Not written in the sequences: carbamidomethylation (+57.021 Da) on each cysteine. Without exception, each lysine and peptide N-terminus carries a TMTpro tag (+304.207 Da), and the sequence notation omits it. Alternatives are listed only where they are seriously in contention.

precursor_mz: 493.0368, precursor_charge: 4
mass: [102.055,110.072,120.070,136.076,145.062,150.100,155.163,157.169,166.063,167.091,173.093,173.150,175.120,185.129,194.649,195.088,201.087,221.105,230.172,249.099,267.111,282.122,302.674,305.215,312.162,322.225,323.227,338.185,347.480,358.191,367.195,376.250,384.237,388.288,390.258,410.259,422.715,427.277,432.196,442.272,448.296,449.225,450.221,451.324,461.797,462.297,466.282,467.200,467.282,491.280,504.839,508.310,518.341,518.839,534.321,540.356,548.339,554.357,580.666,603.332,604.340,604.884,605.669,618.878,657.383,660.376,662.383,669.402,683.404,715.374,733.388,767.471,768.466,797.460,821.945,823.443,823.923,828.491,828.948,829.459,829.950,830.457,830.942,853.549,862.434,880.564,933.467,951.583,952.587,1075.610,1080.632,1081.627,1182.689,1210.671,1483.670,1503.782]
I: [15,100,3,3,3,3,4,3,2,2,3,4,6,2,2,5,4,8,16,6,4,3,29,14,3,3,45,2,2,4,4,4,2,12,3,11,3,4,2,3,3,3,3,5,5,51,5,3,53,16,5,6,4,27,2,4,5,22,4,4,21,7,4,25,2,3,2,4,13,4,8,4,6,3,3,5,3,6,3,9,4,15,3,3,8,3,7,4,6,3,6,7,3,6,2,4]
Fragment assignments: imm. E at 102.06, y(1) at 175.12, y(4)++ at 302.67, intact tag at 305.22, y(5)-H2O++ at 358.19, y(5)++ at 367.20, y(6)-H2O++ at 422.72, y(3)-NH3 at 427.28, b(4)++ at 554.36, y(4) at 604.34, b(5)++ at 618.88, b(3)-H2O at 657.38, b(6)++ at 683.40, y(5)-H2O at 715.37, y(5) at 733.39, y(6) at 862.43
Proposed peptides:
#1 LQEKEECLRR - high
Modifications: only the fixed ones | Chemical formula: C71[13C]14H147N21[15N]4O25S | Monoisotopic mass: 1968.1072 Da | Precursor error: +5.5 ppm | Intensity explained: 23% | Bond coverage: 4 of 9 | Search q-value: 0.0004 | Protein: Myosin phosphatase Rho-interacting protein (Mprip, Q5SWZ5) | Residues: 1054-1063 | Precursor neutral mass: 1968.118 Da | Order not shown by the fragments: L1-K4, C7-R9

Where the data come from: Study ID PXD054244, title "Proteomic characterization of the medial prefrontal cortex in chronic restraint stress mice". Origin (species): Mus musculus. Digestion enzyme: trypsin. Instrument: Orbitrap Fusion Lumos.